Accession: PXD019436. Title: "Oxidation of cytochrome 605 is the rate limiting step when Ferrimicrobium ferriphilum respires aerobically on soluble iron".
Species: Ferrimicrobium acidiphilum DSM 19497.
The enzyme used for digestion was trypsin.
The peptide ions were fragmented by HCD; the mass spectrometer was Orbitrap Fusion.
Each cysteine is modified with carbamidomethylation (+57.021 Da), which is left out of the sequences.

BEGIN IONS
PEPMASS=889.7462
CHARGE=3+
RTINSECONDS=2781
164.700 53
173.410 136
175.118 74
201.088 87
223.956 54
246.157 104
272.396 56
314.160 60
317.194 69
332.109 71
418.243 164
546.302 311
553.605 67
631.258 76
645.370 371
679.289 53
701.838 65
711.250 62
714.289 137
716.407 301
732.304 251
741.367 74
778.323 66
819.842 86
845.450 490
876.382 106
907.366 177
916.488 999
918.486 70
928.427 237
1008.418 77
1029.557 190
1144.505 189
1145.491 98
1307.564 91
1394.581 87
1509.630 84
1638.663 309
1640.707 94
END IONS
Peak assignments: 916.49: y9, 845.45: y8, 645.37: y6, 546.30: y5, 1638.66: b14, 716.41: y7, 732.30: b6, 928.43: b8, 1144.51: b10, 418.24: y4, 714.29: b6-H2O, 246.16: y2, 1307.56: b11, 201.09: int(AQ[+0.9840]), 1509.63: b13, 631.26: b5, 175.12: y1, 332.11: int(SDE), 317.19: y3
What it could be: {"EPMSWTPVTDYSDEIAQ[+0.9840]AVQTAAR": 0.95}
Precursor error: -0.1 ppm
Backbone bonds with an ion: 16 of 23
Neutral mass: 2666.217 Da
Order taken from the database: E1-W5, P7-V8, T9-D10, S12-D13